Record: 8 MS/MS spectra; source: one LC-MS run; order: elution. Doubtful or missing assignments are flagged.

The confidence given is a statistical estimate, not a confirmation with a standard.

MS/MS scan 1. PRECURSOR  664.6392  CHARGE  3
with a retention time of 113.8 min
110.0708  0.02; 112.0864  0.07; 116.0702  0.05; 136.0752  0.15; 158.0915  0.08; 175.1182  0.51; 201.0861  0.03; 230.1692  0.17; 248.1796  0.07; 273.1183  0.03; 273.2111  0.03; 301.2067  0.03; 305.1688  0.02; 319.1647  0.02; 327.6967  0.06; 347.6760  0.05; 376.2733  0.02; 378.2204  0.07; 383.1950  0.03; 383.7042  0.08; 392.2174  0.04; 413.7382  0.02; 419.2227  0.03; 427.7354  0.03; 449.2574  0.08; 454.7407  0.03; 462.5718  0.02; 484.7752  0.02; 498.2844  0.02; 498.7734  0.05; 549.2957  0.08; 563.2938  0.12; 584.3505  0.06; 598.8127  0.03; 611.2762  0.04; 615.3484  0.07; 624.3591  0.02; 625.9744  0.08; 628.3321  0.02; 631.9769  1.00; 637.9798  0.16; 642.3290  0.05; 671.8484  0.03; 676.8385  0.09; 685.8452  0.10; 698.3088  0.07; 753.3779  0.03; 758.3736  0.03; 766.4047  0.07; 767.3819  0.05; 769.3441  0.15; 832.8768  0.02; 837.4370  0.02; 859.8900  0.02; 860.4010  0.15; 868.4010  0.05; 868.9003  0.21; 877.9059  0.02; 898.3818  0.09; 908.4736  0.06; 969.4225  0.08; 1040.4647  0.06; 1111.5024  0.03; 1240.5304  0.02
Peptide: (+229.16)-AQS(+79.97)REAAAEASSYADR
Match probability: 0.99
Next best: n/a
Peak labels:
  112.0864 immonium R-17
  136.0752 immonium Y
  158.0915 y1-17
  175.1182 y1
  201.0861 internal-EA
  230.1692 tag ion
  273.1183 y2-17
  273.2111 a1
  301.2067 b1
  327.6967 b4-98^2+
  392.2174 b5-98^2+
  427.7354 b6-98^2+
  498.2844 b3-98
  498.7734 b8-98^2+
  563.2938 b9-98^2+
  598.8127 b10-98^2+
  611.2762 y5
  631.9769 precursor-98^3+
  642.3290 b11-98^2+
  685.8452 b12-98^2+
  698.3088 y6
  767.3819 b13-98^2+
  769.3441 y7
  860.4010 b15-98^2+
  898.3818 y8
  969.4225 y9
  1040.4647 y10
  1111.5024 y11
  1240.5304 y12

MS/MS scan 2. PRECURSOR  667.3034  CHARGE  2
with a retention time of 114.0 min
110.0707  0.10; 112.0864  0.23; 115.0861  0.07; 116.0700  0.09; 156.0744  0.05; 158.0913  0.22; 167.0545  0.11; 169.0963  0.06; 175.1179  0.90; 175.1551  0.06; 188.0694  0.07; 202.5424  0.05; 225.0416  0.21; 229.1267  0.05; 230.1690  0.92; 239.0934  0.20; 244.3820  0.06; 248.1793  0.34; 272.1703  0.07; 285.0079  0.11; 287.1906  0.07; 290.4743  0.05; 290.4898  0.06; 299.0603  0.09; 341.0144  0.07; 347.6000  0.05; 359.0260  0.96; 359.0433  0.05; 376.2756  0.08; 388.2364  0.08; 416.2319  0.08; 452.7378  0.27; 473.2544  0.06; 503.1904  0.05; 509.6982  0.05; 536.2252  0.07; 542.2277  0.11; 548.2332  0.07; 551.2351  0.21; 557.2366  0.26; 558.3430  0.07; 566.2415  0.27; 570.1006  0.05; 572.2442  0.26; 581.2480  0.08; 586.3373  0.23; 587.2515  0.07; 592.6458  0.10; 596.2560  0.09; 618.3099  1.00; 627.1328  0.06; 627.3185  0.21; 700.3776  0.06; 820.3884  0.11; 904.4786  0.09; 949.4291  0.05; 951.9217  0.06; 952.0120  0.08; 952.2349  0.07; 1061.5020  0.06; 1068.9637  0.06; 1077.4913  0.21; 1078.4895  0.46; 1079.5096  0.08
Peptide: (+229.16)-GEGIGGS(+79.97)YER
Match probability: 0.99
Next best: n/a
Peak labels:
  112.0864 immonium R-17
  158.0913 y1-17
  175.1179 y1
  230.1690 tag ion
  287.1906 b1
  388.2364 a2
  416.2319 b2
  473.2544 b3
  558.3430 a4
  586.3373 b4
  618.3099 precursor-98^2+
  700.3776 b6
  820.3884 y8-98
  949.4291 y9-98
  1061.5020 b9-98

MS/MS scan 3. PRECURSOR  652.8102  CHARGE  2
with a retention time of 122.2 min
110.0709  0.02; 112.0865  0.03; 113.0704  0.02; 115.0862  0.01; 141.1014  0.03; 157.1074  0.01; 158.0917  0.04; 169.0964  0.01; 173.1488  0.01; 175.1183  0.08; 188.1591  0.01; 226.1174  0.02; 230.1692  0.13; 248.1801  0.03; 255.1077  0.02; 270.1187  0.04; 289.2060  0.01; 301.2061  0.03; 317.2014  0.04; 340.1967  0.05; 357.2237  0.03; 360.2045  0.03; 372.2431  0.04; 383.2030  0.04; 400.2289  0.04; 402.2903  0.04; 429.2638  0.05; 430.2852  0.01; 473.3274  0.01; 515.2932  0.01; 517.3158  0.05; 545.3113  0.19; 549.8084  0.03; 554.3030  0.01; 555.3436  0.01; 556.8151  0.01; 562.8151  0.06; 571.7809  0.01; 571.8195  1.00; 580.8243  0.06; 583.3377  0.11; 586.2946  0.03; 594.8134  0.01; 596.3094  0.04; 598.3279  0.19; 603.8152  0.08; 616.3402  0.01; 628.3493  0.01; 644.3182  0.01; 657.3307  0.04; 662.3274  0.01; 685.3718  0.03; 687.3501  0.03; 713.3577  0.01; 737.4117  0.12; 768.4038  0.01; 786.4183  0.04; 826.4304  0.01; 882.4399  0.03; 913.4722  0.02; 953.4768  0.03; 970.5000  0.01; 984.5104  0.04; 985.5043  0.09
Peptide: (+229.16)-SIDM(+15.99)GTLS(+79.97)R
Match probability: 0.90
Next best: (+229.16)-SIDM(+15.99)GT(+79.97)LSR, 0.10
Peak labels (top candidate):
  112.0865 immonium R-17
  157.1074 y1-18
  158.0917 y1-17
  175.1183 y1
  230.1692 tag ion
  270.1187 y4-17^2+
  289.2060 a1
  317.2014 b1
  357.2237 y3-98
  402.2903 a2
  430.2852 b2
  515.2932 y5-98
  517.3158 a3
  545.3113 b3
  603.8152 precursor-98^2+
  628.3493 b4-64
  662.3274 y6-98
  685.3718 b5-64
  786.4183 b6-64

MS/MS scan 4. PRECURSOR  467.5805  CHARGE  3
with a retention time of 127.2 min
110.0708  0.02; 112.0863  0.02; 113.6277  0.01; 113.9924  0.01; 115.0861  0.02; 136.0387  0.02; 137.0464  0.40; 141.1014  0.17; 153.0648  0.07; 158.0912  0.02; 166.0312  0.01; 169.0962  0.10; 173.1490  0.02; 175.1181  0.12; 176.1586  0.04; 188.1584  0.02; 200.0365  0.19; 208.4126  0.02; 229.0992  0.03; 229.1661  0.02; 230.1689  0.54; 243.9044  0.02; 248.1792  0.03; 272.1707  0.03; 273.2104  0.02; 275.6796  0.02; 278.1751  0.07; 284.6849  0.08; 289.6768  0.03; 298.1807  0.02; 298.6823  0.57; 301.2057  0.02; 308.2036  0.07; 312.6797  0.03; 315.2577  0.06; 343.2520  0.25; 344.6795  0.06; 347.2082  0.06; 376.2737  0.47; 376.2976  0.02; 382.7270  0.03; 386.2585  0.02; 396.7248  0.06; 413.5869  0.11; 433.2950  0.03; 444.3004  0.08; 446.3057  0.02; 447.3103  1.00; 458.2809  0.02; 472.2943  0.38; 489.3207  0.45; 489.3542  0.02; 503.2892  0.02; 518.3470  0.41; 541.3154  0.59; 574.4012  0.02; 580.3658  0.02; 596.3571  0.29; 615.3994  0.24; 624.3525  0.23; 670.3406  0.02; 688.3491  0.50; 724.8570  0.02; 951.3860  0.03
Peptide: (+229.16)-LES(+79.97)M(+15.99)PAAK(+229.16)
Match probability: 0.99
Next best: n/a
Peak labels:
  141.1014 internal-PA-28
  169.0962 internal-PA
  230.1689 tag ion
  308.2036 y4^2+
  315.2577 a1
  343.2520 b1
  376.2737 y1
  444.3004 a2
  447.3103 y2
  472.2943 b2
  518.3470 y3
  541.3154 b3-98
  615.3994 y4
  688.3491 b4-98

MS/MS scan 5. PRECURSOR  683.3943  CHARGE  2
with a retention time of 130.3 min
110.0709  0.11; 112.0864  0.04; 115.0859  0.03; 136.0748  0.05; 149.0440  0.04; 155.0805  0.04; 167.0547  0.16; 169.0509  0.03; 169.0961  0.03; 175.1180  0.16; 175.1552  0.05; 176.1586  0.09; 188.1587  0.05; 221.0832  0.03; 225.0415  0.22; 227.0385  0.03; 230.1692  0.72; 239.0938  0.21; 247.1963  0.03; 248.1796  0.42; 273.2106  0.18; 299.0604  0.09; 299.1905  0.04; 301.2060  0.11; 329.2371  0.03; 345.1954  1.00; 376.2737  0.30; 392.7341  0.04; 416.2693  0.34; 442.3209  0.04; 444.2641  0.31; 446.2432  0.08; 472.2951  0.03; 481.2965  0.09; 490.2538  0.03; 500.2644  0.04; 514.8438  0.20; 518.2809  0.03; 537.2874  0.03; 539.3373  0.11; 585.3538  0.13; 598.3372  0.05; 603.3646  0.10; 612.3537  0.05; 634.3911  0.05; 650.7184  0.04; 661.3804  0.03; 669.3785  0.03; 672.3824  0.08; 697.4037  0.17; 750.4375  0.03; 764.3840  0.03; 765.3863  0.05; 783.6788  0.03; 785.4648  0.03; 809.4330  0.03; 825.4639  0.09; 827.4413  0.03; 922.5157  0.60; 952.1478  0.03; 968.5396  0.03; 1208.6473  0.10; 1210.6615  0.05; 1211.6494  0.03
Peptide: (+229.16)-DVPGAGTYK(+229.16)
Match probability: 0.99
Next best: n/a
Peak labels:
  136.0748 immonium Y
  155.0805 internal-PG
  230.1692 tag ion
  345.1954 b1
  376.2737 y1
  416.2693 a2
  444.2641 b2
  539.3373 y2
  598.3372 b4
  669.3785 b5
  697.4037 y4
  750.4375 y5-18
  809.4330 b7-18
  825.4639 y6
  827.4413 b7
  922.5157 y7

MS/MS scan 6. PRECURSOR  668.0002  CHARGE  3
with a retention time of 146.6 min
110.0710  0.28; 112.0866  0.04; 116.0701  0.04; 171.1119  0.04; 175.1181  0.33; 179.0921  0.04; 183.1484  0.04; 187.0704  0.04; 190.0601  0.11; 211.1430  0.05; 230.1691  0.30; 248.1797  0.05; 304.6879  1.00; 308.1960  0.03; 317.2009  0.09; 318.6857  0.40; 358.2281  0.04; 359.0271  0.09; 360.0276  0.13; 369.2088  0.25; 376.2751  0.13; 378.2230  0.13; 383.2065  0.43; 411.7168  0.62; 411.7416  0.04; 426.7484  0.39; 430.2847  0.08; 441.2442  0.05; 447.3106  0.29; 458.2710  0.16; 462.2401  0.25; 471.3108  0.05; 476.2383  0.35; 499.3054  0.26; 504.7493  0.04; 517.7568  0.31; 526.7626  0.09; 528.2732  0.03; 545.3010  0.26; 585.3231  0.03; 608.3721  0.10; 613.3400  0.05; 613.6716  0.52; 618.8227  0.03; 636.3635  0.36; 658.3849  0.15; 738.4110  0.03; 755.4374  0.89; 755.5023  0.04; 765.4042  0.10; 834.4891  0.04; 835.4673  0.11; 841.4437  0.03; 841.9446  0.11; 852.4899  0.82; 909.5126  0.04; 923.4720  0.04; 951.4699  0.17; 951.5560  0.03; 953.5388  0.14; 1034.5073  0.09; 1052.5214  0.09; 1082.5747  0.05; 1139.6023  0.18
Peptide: (+229.16)-SLS(+79.97)HEGETPPLSPSVR
Match probability: 0.99
Next best: n/a
Peak labels:
  110.0710 immonium H
  112.0866 immonium R-17
  175.1181 y1
  183.1484 internal-PL-28
  187.0704 internal-EG
  211.1430 internal-PL
  230.1691 tag ion
  308.1960 internal-PPL
  317.2009 b1
  318.6857 b4-98^2+
  378.2230 y7^2+
  383.2065 b5-98^2+
  411.7168 b6-98^2+
  426.7484 y8^2+
  430.2847 b2
  441.2442 y4-17
  458.2710 y4
  476.2383 b7-98^2+
  499.3054 b3-98
  526.7626 b8-98^2+
  528.2732 y5-17
  545.3010 y5
  636.3635 b4-98
  658.3849 y6
  738.4110 y7-17
  755.4374 y7
  765.4042 b5-98
  835.4673 y8-17
  852.4899 y8
  951.4699 b7-98
  953.5388 y9
  1052.5214 b8-98
  1082.5747 y10
  1139.6023 y11

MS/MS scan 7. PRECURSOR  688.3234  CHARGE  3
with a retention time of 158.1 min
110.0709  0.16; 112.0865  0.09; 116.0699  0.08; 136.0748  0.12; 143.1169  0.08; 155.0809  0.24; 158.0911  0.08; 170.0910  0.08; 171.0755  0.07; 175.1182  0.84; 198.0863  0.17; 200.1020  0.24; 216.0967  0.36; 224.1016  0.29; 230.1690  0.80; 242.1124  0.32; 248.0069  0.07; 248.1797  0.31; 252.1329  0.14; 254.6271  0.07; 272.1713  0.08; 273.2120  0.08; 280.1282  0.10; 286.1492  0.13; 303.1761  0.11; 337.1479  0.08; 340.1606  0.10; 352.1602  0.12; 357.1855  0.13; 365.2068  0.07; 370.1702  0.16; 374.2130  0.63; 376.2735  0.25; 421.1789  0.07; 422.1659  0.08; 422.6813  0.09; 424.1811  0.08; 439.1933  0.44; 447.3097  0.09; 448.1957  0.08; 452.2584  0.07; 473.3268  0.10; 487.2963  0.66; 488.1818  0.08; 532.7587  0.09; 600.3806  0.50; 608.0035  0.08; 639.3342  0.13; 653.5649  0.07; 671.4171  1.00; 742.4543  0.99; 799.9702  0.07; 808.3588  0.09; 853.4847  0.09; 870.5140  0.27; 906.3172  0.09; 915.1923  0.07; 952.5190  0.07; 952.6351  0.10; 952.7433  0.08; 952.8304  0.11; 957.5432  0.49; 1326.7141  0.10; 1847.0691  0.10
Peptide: (+42.01)-AS(+79.97)PGSQSPGSQSQAALIAQR
Match probability: 0.80
Next best: (+42.01)-ASPGSQS(+79.97)PGSQSQAALIAQR, 0.15
Peak labels (top candidate):
  112.0865 immonium R-17
  155.0809 internal-PG
  158.0911 y1-17
  175.1182 y1
  198.0863 internal-SQ-18
  200.1020 internal-QA
  216.0967 internal-SQ
  224.1016 internal-PGS-18
  242.1124 internal-PGS
  280.1282 b3-98
  286.1492 y2-17
  303.1761 y2
  337.1479 b4-98
  357.1855 y3-17
  370.1702 internal-PGSQ
  374.2130 y3
  424.1811 b5-98
  487.2963 y4
  600.3806 y5
  671.4171 y6
  742.4543 y7
  853.4847 y8-17
  870.5140 y8
  957.5432 y9
  1326.7141 y13

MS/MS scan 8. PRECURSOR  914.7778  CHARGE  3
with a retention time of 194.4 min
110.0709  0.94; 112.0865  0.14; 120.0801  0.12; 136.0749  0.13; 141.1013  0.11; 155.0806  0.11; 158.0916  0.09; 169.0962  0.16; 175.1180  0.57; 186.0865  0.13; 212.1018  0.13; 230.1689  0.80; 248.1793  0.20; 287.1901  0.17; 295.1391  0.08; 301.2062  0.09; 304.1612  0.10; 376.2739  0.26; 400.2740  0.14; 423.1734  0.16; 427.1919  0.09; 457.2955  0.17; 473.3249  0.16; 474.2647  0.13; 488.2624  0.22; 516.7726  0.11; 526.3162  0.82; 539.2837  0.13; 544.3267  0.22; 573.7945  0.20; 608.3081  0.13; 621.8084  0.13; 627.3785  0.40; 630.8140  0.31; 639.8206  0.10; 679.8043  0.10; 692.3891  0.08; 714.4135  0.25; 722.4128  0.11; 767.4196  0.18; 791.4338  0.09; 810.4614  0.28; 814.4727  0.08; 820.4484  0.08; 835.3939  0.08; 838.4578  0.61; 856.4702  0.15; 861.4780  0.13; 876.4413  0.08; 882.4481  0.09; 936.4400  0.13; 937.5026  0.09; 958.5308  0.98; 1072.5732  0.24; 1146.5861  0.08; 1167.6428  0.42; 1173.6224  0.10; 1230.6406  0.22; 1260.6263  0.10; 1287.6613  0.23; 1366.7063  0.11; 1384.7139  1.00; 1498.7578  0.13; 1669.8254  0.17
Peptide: (+229.16)-GLGSPS(+79.97)GAHGNNPGGTNPFSPLLER
Match probability: 0.80
Next best: (+229.16)-GLGS(+79.97)PSGAHGNNPGGTNPFSPLLER, 0.20
Peak labels (top candidate):
  110.0709 immonium H
  112.0865 immonium R-17
  120.0801 immonium F
  155.0806 internal-PG
  158.0916 y1-17
  175.1180 y1
  212.1018 internal-NP
  230.1689 tag ion
  287.1901 b1
  304.1612 y2
  400.2740 b2
  423.1734 internal-HGNN
  427.1919 internal-PGGTN
  457.2955 b3
  488.2624 b9-98^2+
  516.7726 b10-98^2+
  526.3162 b4-18
  544.3267 b4
  573.7945 b11-98^2+
  627.3785 y5
  630.8140 b12-98^2+
  679.8043 b12^2+
  714.4135 y6
  767.4196 b7-98
  838.4578 b8-98
  861.4780 y7
  936.4400 b8
  958.5308 y8
  1072.5732 y9
  1146.5861 b11-98
  1173.6224 y10
  1230.6406 y11
  1260.6263 b12-98
  1287.6613 y12
  1366.7063 y13-18
  1384.7139 y13
  1498.7578 y14
  1669.8254 y16

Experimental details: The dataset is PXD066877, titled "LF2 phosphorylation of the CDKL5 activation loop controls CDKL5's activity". This one is from Chlamydomonas reinhardtii. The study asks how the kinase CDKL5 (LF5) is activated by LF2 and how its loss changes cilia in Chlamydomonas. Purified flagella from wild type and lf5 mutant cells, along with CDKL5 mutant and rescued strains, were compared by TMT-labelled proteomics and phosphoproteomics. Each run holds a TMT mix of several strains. Sample details: method: TMT 6-plex, Q Exactive Plus. Proteolysis was carried out with trypsin. These are HCD spectra.